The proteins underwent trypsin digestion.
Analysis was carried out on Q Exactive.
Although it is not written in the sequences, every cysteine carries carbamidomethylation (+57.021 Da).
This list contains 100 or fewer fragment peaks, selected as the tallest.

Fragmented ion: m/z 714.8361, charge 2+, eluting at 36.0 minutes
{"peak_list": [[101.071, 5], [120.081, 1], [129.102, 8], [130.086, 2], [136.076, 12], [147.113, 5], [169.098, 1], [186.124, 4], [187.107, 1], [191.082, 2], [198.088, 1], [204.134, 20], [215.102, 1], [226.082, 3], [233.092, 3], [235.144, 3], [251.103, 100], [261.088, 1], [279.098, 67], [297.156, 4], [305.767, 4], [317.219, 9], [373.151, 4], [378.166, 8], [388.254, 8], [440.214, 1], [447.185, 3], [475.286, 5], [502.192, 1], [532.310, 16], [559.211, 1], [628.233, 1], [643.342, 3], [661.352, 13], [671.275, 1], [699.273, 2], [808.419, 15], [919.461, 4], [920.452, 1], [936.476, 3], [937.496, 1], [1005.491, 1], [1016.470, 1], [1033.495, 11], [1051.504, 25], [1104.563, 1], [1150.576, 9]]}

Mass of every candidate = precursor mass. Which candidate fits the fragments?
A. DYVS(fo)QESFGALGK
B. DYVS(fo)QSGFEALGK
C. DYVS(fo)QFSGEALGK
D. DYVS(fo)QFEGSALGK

DYVS(fo)QFEGSALGK, option D. b and y ions matched to peaks: 10 for A, 10 for B, 11 for C and 13 for D.

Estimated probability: 90%
Fragment matches:
147.113: y1
204.134: y2
317.219: y3
388.254: y4
475.286: y5
532.310: y6
661.352: y7
808.419: y8
936.476: y9
1051.504: y10
1150.576: y11
279.098: b2
378.166: b3
129.102: y1-H2O
130.086: y1-NH3
186.124: y2-H2O
187.107: y2-NH3
643.342: y7-H2O
919.461: y9-NH3
1033.495: y10-H2O
261.088: b2-H2O
251.103: a2
215.102: internal VS(fo)
101.071: imm(Q)
120.081: imm(F)
136.076: imm(Y)